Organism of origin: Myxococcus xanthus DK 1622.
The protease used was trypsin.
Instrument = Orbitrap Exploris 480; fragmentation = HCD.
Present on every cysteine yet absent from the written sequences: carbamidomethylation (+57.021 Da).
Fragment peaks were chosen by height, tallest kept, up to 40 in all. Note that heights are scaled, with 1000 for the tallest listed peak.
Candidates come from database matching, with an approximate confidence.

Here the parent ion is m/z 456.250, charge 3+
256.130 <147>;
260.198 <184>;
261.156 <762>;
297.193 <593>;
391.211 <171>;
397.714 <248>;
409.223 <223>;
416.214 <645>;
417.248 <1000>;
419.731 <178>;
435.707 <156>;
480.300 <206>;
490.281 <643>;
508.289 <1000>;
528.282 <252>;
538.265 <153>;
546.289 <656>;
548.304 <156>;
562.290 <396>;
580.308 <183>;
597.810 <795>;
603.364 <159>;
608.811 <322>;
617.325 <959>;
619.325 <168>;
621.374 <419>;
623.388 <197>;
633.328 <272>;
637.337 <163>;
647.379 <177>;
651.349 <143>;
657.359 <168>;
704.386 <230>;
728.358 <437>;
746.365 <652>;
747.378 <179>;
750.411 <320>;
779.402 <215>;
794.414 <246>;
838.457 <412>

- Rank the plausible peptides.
  LGHTVIEAEGVNK
Certainty: 0.99

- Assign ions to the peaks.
  y2 261.156, y4 417.248, y5 546.289, y6 617.325, y7 746.365, b4 409.223, b5 508.289, b6 621.374, b7 750.411, y5-H2O 528.282, y7-H2O 728.358, b4-H2O 391.211, b5-H2O 490.281, b6-H2O 603.364

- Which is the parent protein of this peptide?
  ABC transporter, ATP-binding protein (MXAN_2407, Q1D9P6), residues 318 to 330.

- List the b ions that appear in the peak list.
  b4, b5, b6 and b7.

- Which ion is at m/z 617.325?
  m/z: 617.325 | Ion: y6 | Description: the last 6 residues (AEGVNK), charge 1+